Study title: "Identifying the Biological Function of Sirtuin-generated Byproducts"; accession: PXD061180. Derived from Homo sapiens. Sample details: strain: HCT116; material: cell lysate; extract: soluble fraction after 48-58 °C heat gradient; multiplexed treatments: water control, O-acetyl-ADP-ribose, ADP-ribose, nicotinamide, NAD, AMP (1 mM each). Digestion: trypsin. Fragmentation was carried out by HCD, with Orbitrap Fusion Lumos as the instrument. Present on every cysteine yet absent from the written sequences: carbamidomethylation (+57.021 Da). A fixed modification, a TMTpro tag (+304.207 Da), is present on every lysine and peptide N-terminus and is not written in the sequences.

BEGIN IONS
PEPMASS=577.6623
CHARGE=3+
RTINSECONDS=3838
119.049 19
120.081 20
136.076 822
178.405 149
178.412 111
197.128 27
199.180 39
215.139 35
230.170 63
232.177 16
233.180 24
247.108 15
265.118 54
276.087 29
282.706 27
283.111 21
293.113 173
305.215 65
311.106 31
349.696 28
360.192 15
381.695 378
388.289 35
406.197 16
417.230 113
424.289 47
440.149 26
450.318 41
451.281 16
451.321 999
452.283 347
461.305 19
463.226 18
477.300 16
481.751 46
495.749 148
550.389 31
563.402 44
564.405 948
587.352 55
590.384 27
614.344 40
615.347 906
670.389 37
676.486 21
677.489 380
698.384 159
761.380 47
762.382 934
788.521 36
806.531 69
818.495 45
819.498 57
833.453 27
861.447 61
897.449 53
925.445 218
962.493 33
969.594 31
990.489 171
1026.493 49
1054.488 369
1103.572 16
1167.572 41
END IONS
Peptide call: FYM[+15.9949]YEILK
Est. probability: 50%
Lower-ranked matches: FYM[+15.9949]YELLK [50%]
Annotated peaks (first sequence): {"imm(F)": 120.081, "imm(Y)": 136.076, "int. YE-CO": 265.118, "y2++": 282.706, "int. YM[+15.9949]-CO": 283.111, "int. YE": 293.113, "intact tag": 305.215, "int. YM[+15.9949]": 311.106, "int. YEI": 406.197, "a1": 424.289, "int. M[+15.9949]YE": 440.149, "y1": 451.321, "b1": 452.283, "y2": 564.405, "a2": 587.352, "b2": 615.347, "y3": 677.489, "b3-CH4SO": 698.384, "b3": 762.382, "y4-H2O": 788.521, "y4": 806.531, "b4-CH4SO": 861.447, "a4": 897.449, "b4": 925.445, "y5": 969.594, "b5-CH4SO": 990.489, "a5": 1026.493, "b5": 1054.488, "b6-CH4SO": 1103.572, "b6": 1167.572}